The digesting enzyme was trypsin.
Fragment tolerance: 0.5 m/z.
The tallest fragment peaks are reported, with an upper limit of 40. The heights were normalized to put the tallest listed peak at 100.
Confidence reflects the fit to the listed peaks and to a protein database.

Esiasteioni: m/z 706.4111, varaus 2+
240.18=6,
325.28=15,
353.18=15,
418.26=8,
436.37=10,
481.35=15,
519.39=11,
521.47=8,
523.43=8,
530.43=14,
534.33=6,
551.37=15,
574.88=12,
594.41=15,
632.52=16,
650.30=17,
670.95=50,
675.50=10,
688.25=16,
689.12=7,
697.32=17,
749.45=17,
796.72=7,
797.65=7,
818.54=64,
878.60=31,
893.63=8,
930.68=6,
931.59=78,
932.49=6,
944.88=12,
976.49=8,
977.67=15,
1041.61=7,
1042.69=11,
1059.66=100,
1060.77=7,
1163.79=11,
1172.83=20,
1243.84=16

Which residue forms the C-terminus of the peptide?
Lysine (K).

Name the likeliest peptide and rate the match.
1. APAIQLDALTTAVK: 0.99

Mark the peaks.
240.18 -> b3; 325.28 -> a4; 353.18 -> b4; 418.26 -> y4; 481.35 -> b5; 519.39 -> y5; 521.47 -> y10-H2O^2; 530.43 -> y10^2; 594.41 -> b6; 632.52 -> y6; 670.95 -> y13^2; 697.32 -> parent-H2O^2; 818.54 -> y8; 893.63 -> b9; 931.59 -> y9; 932.49 -> y9+i; 977.67 -> b10-NH3; 1041.61 -> y10-H2O; 1042.69 -> y10-NH3; 1059.66 -> y10; 1060.77 -> y10+i; 1172.83 -> y11; 1243.84 -> y12

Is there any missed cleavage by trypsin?
No missed cleavages.

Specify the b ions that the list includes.
b3, b4, b5, b6 and b9.